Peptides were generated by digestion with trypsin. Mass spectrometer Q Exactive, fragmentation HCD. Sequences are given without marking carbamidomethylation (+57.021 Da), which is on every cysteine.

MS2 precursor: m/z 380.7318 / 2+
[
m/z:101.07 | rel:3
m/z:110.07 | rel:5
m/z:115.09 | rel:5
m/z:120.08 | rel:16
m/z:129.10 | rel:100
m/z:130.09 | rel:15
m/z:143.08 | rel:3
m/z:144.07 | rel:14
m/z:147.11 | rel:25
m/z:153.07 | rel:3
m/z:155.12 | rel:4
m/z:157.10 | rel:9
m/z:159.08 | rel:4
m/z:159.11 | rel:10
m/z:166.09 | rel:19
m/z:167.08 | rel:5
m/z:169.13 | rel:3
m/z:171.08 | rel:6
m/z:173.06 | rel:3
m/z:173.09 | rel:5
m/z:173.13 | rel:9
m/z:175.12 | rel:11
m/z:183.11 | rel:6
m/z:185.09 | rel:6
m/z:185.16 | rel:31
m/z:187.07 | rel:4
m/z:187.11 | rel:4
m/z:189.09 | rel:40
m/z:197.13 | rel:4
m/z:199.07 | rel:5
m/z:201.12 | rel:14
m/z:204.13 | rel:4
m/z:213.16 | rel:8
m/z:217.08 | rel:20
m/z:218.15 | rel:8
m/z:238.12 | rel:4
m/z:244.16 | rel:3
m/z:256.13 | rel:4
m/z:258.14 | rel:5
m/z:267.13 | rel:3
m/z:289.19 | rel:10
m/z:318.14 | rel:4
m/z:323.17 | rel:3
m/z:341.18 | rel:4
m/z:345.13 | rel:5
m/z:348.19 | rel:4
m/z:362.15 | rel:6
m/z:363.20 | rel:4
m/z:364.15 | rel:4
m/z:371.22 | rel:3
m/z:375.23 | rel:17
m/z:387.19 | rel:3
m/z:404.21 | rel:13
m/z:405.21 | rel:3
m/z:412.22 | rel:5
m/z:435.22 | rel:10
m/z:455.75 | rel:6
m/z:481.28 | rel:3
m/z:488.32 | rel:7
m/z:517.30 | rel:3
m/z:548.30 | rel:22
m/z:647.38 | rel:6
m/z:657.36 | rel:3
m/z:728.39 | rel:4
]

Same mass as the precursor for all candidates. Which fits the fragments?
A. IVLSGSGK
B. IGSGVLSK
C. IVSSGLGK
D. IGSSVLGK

IVLSGSGK, choice A.

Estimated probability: 99%
Peak labels: 129.10 [y1-18] | 130.09 [y1-17] | 147.11 [y1] | 166.09 [y4-17^2] | 185.16 [a2] | 187.11 [y2-17] | 204.13 [y2] | 213.16 [b2] | 258.14 [int LSG] | 348.19 [y4] | 435.22 [y5] | 548.30 [y6] | 647.38 [y7]